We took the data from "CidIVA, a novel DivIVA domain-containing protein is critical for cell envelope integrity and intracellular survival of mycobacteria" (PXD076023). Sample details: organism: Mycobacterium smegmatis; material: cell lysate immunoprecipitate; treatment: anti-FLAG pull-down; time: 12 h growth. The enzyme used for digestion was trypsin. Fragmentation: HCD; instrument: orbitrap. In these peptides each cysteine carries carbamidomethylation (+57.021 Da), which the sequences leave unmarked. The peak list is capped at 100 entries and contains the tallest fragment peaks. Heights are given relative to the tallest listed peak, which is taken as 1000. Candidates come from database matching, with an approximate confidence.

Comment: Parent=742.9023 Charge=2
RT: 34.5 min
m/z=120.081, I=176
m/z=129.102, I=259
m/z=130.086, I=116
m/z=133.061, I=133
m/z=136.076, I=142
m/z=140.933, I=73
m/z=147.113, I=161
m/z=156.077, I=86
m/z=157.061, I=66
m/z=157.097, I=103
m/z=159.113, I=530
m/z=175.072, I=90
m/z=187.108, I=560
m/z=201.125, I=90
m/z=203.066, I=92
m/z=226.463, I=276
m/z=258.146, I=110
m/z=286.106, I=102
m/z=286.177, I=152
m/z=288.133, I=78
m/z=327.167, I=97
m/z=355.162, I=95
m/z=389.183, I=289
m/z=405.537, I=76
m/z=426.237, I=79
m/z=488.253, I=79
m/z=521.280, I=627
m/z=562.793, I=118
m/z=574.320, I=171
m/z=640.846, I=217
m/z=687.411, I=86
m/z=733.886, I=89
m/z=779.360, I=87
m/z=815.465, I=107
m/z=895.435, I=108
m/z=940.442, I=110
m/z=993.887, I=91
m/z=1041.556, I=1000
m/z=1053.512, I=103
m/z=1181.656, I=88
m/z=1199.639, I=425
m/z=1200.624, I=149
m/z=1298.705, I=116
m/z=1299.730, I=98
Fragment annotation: 147.113: y1 +K; 574.320: y5; 687.411: y6 +I; 815.465: y7 +Q; 1041.556: y9 +PE; 521.280: y9++; 1199.639: y11 +GT; 1298.705: y12 +V; 187.108: b2 +SV; 286.177: b3 +V; 129.102: y1-H2O; 130.086: y1-NH3; 562.793: y10-H2O++; 640.846: y12-H2O++; 426.237: b5-H2O; 159.113: a2; 733.886: p-H2O++; 157.097: int. VG; 258.146: int. VGT; 355.162: int. PEQ
Putative peptide: SVVGTPEQIAEQVK, probability 99%
Calculated monoisotopic mass: 1483.7882 Da | Intensity explained: 65% | Cleavages seen: 7 of 13 | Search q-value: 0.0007 | Residues the ladder does not order: S1-V2, G4-T5, P6-E7, A10-V13